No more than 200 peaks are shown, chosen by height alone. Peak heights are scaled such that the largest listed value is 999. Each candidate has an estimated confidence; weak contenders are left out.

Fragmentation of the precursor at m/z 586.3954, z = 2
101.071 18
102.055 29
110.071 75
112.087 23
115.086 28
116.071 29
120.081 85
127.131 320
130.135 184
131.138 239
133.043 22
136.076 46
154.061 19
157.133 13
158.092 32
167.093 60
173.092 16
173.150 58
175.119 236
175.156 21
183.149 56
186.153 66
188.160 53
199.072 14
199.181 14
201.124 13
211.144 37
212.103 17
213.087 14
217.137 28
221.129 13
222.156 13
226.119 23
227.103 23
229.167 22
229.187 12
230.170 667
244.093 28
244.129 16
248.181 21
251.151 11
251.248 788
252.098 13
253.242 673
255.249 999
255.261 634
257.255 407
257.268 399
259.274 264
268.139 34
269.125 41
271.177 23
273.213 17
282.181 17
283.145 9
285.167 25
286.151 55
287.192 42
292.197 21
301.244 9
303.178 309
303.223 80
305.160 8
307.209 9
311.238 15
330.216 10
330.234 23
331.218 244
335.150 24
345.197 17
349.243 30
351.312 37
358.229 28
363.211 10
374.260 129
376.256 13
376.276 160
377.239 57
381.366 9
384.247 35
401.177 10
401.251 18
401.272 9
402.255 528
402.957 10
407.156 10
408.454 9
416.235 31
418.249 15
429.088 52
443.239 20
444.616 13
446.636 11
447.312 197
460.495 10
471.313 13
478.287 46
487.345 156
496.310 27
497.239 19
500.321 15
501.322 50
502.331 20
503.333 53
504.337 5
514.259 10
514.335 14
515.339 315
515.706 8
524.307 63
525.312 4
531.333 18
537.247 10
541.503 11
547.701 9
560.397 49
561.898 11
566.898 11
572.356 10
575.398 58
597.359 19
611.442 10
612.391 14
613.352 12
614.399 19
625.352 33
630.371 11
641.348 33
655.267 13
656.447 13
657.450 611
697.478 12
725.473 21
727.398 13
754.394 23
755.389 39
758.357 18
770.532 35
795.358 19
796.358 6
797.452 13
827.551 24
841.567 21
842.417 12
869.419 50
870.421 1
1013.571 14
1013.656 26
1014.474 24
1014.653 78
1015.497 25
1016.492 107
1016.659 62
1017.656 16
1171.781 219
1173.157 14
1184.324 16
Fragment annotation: 230.17 = whole tag | 657.45 = y4 | 402.26 = b2 | 127.13 = reporter | 515.34 = b3 | 331.22 = b1 | 131.14 = reporter | 1171.78 = parent | 447.31 = y2 | 130.14 = reporter | 376.28 = y1 | 487.35 = a3 | 374.26 = a2 | 303.22 = a1 | 560.40 = y3 | 770.53 = y5 | 384.25 = b2-18 | 725.47 = b5 | 841.57 = y6 | 282.18 = internal-AIP | 612.39 = b4 | 697.48 = a5
Possible identities:
1. (+229.16)-TAIPIAK(+229.16) (confidence 99%)
Mods: a TMT 6/10/11-plex tag on the N-terminus and a TMT 6/10/11-plex tag on K7; Source protein: Retinol dehydrogenase 7-like (A0A3Q2CP54); Position in protein: 310-316; Organism: Cyprinodon variegatus; Measured neutral mass: 1170.776 Da

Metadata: Sample from Cyprinodon variegatus. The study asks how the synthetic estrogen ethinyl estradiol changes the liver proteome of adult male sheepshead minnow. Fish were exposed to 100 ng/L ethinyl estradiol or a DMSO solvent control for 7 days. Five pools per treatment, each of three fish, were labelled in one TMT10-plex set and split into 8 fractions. The protease here was trypsin. MS instrument: LTQ Orbitrap Elite.